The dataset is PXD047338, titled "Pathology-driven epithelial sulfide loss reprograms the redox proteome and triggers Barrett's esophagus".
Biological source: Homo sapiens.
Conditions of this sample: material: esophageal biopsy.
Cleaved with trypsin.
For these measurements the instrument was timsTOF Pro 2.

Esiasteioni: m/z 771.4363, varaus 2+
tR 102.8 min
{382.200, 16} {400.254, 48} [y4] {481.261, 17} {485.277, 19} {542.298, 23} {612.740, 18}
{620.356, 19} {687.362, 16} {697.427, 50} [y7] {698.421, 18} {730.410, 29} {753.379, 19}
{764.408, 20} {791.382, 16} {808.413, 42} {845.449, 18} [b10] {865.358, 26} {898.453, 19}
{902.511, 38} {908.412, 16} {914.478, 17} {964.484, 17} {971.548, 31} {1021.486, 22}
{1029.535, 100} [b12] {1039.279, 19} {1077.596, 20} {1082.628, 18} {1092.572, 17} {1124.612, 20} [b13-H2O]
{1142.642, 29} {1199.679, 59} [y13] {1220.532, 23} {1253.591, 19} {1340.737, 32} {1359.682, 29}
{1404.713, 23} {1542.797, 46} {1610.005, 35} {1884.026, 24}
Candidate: AASLGLGAGFPSIPVGK - 80%
Observed mass: 1540.858 Da